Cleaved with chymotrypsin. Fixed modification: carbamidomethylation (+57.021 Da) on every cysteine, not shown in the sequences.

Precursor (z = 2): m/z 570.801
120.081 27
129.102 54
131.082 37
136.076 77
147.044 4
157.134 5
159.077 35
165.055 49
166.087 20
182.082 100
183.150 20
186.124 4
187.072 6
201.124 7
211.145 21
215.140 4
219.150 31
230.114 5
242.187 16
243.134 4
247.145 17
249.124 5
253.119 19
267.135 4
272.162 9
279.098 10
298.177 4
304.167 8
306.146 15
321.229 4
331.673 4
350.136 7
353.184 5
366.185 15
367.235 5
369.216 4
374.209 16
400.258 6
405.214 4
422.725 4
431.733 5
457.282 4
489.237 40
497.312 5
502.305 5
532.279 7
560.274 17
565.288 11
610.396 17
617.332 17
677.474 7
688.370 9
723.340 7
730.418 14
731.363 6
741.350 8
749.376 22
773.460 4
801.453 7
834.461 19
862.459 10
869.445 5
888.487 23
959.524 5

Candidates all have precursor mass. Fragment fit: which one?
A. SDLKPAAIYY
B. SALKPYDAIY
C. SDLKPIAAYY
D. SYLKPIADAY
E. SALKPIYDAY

Answer: E
A count of matched b and y ions gives 2 for A, 8 for B, 2 for C, 5 for D and 12 for E.

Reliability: 99%
Assigned peaks:
- a2+, 131.082
- imm(Y), 136.076
- b2+, 159.077
- y1+, 182.082
- y2+, 253.119
- b3+, 272.162
- y3-H2O+, 350.136
- internal PIY, 374.209
- b4+, 400.258
- internal PIYD, 489.237
- b5+, 497.312
- internal KPIY, 502.305
- internal PIYDA, 560.274
- b6+, 610.396
- y6-H2O+, 723.340
- y6+, 741.350
- b7+, 773.460
- y7+, 869.445
- b8+, 888.487
- b9+, 959.524